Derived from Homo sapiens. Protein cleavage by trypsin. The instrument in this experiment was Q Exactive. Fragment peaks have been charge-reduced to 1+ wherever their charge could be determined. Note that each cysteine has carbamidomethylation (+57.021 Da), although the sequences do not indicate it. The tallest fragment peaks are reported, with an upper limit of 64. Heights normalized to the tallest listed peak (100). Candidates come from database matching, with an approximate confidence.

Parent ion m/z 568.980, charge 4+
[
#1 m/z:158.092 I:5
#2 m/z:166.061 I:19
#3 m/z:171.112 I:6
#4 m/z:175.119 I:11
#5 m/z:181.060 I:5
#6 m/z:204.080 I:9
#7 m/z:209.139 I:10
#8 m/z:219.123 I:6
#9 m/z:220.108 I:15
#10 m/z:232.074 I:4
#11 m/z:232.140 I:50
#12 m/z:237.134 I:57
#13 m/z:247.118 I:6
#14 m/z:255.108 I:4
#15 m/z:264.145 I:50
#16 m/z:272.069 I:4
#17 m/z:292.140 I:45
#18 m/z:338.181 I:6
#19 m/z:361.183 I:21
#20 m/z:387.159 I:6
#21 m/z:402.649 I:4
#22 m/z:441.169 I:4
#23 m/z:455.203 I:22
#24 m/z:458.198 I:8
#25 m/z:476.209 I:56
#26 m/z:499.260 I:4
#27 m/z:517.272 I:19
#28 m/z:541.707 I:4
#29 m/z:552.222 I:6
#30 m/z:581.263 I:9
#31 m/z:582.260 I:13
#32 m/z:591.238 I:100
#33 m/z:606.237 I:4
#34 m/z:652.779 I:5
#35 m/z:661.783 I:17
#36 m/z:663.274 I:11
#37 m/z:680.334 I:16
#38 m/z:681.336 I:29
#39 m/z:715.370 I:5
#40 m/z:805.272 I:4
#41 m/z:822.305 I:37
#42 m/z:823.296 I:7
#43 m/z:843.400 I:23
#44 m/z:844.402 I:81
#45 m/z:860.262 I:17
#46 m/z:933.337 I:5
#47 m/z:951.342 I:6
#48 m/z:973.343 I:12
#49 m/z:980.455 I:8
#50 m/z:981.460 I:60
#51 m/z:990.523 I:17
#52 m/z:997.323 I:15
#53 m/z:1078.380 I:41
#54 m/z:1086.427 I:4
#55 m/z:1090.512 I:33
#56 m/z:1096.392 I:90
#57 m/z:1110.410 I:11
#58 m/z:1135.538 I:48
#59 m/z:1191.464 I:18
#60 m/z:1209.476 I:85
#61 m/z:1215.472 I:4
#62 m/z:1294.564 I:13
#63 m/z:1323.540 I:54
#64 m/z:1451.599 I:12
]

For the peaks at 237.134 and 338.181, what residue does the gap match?
The step is 101.047; threonine (T) has residue mass 101.048 and matches it.

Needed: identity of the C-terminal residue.
D, that is, aspartate.

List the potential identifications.
VHTECCHGDLLECADDRAD
ID confidence: 0.99

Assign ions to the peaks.
591.238,y5
1096.392,b9
1209.476,b10
237.134,b2
476.209,y4
1078.380,b9-H2O
822.305,y7
361.183,y3
1191.464,b10-H2O
661.783,b11^2
1451.599,b12
209.139,a2
204.080,internal CA-CO
458.198,y4-H2O
951.342,y8
387.159,internal DDR
219.123,b2-H2O
338.181,b3
652.779,b11-H2O^2
933.337,y8-H2O
805.272,y7-NH3
232.074,internal CA
402.649,y7-H2O^2

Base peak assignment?
The identity of the m/z 591.238 peak is y5: the last 5 residues (DDRAD), charge 1+.

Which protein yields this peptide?
Albumin (ALB, P02768), residues 265 to 283.

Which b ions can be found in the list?
b2, b3, b9, b10, b11 and b12.

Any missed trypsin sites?
Cleavage was missed after R17, for a total of 1.